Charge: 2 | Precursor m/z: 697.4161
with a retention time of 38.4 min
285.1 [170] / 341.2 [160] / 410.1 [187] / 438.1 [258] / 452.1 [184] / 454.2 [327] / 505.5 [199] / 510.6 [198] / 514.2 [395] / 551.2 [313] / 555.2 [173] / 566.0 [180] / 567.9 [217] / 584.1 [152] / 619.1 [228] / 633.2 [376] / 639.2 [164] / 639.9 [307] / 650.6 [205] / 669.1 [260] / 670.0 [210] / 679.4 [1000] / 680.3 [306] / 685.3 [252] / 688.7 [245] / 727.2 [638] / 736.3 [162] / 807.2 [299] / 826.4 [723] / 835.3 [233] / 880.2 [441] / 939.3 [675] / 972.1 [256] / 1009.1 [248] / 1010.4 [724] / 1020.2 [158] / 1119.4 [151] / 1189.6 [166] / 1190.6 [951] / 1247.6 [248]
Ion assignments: 285.1 (b3 or y3-H2O) | 438.1 (b5-NH3) | 505.5 (y10++) | 514.2 (y5) | 551.2 (b6-NH3) | 555.2 (y11++) | 639.2 (a7) | 669.1 (y13++) | 727.2 (y7) | 826.4 (y8) | 880.2 (b9) | 939.3 (y9) | 1010.4 (y10) | 1190.6 (b12) | 1247.6 (b13)
Assignment: GNLVAIVGRPNVGK (99%)
Molecular formula: C61H108N20O17
Calculated mass: 1392.8201 Da
Precursor error: -1.8 ppm
Bonds covered: 9 of 13
Precursor neutral mass: 1392.818 Da
Order not shown by the fragments: N2-L3, G8-R9, P10-V12

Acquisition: Digestion: trypsin. Acquired on Orbitrap Fusion Lumos with CID. Fragment tolerance: 0.5 m/z.